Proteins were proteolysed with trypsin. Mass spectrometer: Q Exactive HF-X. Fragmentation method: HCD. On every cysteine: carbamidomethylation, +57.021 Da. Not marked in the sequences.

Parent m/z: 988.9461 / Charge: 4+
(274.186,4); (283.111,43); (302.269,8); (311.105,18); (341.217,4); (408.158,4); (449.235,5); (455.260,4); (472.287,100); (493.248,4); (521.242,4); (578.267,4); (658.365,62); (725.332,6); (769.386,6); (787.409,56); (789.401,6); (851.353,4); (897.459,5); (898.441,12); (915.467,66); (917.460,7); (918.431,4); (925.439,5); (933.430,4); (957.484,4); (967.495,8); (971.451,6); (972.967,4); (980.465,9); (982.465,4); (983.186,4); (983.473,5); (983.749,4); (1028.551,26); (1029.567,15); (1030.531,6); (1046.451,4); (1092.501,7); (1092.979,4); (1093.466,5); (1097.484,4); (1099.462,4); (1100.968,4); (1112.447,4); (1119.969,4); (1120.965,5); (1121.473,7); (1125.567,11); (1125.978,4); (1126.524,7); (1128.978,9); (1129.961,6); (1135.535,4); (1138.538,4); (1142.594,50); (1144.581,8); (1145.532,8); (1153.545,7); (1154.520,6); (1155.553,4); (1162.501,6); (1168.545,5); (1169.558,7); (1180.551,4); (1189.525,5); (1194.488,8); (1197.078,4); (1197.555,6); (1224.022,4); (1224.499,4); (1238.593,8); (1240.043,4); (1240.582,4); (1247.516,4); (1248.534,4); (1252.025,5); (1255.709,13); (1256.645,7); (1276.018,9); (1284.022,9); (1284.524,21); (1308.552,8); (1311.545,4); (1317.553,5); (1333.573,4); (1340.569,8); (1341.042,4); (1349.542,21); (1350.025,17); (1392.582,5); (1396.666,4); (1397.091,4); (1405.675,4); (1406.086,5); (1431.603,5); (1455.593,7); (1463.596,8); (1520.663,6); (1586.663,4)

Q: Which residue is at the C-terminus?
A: Arginine, R.

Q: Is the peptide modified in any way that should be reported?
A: Yes, report oxidation on M1 and oxidation on M23.

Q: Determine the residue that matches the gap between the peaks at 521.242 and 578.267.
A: The separation is 57.025, consistent with glycine (G) at residue mass 57.021.

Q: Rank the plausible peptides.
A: M[Oxidation]YPLGFKEWGDDMKFDASDEDGM[Oxidation]INLQEWPTVR
Estimated confidence: 0.90
Alternative assignments: M[Oxidation]YPLGFKEWGDDM[Oxidation]KFDASDEDGMINLQEWPTVR (0.10)
The fragments leave the site open.

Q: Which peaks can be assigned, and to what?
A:
274.19 → y2
472.29 → y4
658.37 → y5
787.41 → y6
915.47 → y7
1028.55 → y8
1142.59 → y9
311.11 → b2
408.16 → b3
521.24 → b4
578.27 → b5
725.33 → b6
982.47 → b8
1168.55 → b9
1586.66 → b13
1247.52 → b21(2+)
1276.02 → b22(2+)
1349.54 → b23(2+)
1406.09 → b24(2+)
455.26 → y4-NH3
897.46 → y7-H2O
898.44 → y7-NH3
449.24 → y7-H2O(2+)
1125.57 → y9-NH3
283.11 → a2
493.25 → a4
341.22 → INL internal
983.47 → b8 M+1
1169.56 → b9 M+1

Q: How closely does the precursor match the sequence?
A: The theoretical value, m/z 988.9430, yields a relative error of +3.1 ppm.